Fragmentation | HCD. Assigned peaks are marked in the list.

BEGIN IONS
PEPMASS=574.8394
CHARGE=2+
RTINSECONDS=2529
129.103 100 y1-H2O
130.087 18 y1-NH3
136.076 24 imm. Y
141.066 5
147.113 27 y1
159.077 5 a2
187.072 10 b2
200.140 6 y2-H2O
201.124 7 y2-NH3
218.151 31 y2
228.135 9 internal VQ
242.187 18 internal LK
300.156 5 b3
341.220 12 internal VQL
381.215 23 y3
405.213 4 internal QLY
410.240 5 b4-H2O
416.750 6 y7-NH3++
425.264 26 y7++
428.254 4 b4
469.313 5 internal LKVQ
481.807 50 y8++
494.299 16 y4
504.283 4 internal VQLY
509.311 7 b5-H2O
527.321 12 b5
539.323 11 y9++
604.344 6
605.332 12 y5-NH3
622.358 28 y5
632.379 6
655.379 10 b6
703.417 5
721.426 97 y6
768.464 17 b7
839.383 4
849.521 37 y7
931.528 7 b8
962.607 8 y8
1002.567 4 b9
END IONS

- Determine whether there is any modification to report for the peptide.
  No.

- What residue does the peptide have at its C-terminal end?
  Lysine, symbol K.

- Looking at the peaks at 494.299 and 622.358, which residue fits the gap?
  Gap of 128.059 observed, consistent with residue mass 128.059 for glutamine (Q).

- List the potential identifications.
  ADLKVQLYAK - 99%

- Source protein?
  Prefoldin subunit 4 (PFDN4, Q9NQP4), residues 113 to 122.